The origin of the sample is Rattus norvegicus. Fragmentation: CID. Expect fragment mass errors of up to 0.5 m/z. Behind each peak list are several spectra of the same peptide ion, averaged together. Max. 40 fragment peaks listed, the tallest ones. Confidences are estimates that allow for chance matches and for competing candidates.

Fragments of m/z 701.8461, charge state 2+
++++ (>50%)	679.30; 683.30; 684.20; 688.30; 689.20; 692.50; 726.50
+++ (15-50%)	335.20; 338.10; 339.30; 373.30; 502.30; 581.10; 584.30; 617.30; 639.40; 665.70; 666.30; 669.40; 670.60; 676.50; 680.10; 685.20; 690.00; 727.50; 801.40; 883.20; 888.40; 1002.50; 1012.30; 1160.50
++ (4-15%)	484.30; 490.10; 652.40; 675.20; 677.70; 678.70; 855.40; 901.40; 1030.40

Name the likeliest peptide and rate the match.
EISANSIWEPEK
Assignment confidence: 0.99

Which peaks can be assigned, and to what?
mz,ion
373.30,y3
502.30,y4
688.30,y5
801.40,y6
888.40,y7
1002.50,y8
1160.50,y10
581.10,y10²⁺
901.40,b8
1030.40,b9
484.30,y4-H2O
584.30,b6-H2O
692.50,parent-H2O²⁺

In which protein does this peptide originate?
Complement C1s subcomponent (C1s, Q6P6T1), residues 297 to 308.

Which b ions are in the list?
b8 and b9.

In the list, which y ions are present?
y3, y4, y5, y6, y7, y8 and y10.

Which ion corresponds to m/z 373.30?
Identity of m/z 373.30: y3 - the last 3 residues (PEK), charge 1+.